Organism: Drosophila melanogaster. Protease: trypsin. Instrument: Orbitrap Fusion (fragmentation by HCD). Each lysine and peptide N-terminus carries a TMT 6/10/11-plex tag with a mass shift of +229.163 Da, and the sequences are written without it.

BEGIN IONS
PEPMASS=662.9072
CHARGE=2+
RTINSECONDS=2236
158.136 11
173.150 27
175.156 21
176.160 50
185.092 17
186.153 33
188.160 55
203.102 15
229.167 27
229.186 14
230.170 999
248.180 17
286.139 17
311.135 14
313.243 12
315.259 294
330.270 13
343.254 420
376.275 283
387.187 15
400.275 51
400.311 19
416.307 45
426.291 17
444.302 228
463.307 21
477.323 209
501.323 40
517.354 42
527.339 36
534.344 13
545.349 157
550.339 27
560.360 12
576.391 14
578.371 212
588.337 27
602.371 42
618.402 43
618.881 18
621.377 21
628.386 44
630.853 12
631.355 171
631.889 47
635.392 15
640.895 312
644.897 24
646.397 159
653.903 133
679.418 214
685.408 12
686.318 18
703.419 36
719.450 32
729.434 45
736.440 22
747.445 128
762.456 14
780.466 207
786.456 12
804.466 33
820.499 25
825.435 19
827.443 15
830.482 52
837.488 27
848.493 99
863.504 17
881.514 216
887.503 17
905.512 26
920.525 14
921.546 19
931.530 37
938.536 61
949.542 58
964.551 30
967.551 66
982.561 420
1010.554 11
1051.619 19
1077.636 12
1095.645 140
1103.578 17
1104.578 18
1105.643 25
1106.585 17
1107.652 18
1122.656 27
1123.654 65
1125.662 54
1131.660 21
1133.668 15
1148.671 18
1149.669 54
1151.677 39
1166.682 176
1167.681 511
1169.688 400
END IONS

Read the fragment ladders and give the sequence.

The precursor is at m/z 662.9072, its charge is 2+, and its neutral mass is 1323.800 Da.

y series | from C-terminus | start H2O + H+ (19.018):
y1 376.275: +357.257 = K(+229.16)
y2 477.323: +101.048 = T
y3 578.371: +101.048 = T
y4 679.418: +101.047 = T
y5 780.466: +101.048 = T
y6 881.514: +101.048 = T
y7 982.561: +101.047 = T
Whole peptide (MH+) minus the last y ion: 342.25 = L/I with the terminal +229.16

b ions in order from the N-terminus, measured from a proton (1.007):
b1 343.254: +342.247 = L/I with the terminal +229.16
b2 444.302: +101.048 = T
b3 545.349: +101.047 = T
b4 646.397: +101.048 = T
b5 747.445: +101.048 = T
b6 848.493: +101.048 = T
b7 949.542: +101.049 = T
Gap between the last b ion and the whole peptide (MH+, less water): 357.25 = K(+229.16)

Matched peptide: LTTTTTTK. Calculated mass: 1323.802 Da. The steps do not tell L from I, so the letters chosen there are not shown by the ladders.

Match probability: 99%
Peak assignments:
internal TT-H2O 185.092
internal TT 203.102
tag ion 230.170
a1 315.259
b1 343.254
y1 376.275
a2 416.307
b2-H2O 426.291
b2 444.302
y2 477.323
a3 517.354
b3-H2O 527.339
b3 545.349
y3-H2O 560.360
y3 578.371
a4 618.402
b4-H2O 628.386
b4 646.397
prec-H2O^2 653.903
y4 679.418
a5 719.450
b5-H2O 729.434
b5 747.445
y5-H2O 762.456
y5 780.466
a6 820.499
b6-H2O 830.482
b6 848.493
y6-H2O 863.504
y6 881.514
a7 921.546
b7-H2O 931.530
b7 949.542
y7-H2O 964.551
y7 982.561